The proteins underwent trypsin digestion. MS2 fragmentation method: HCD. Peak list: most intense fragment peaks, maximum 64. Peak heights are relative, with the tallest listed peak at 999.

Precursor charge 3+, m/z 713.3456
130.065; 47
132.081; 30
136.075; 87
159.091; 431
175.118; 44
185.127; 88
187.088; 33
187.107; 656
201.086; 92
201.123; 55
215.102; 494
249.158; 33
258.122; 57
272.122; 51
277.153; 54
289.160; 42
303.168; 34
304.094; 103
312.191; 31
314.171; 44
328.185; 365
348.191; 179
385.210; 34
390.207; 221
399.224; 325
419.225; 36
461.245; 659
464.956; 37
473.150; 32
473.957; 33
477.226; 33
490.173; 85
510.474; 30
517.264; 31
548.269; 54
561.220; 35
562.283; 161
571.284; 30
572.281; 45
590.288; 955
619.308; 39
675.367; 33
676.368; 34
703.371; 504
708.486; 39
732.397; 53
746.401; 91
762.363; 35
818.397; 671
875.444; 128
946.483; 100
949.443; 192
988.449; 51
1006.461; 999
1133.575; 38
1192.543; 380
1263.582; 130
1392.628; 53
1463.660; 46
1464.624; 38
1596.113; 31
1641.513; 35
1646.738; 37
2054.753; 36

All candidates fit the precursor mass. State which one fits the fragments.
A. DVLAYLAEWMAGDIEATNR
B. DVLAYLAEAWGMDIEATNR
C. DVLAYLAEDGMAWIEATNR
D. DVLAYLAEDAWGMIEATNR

B, DVLAYLAEAWGMDIEATNR.

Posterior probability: 0.99
What each peak is:
mz,ion
136.08,imm. Y
159.09,imm. W
175.12,y(1)
185.13,int. LA
187.11,a(2)
201.09,int. AE
215.10,b(2)
249.16,int. YL-CO
258.12,int. AW
272.12,int. AEA
277.15,int. YL
289.16,y(2)
304.09,int. GMD
314.17,int. LAE
328.19,b(3)
348.19,int. LAY
390.21,y(3)
399.22,b(4)
419.23,int. AYLA
461.25,y(4)
490.17,int. WGMD
562.28,b(5)
572.28,y(5)-H2O
590.29,y(5)
675.37,b(6)
703.37,y(6)
746.40,b(7)
818.40,y(7)
875.44,b(8)
946.48,b(9)
949.44,y(8)
988.45,y(9)-H2O
1006.46,y(9)
1192.54,y(10)
1263.58,y(11)
1392.63,y(12)
1463.66,y(13)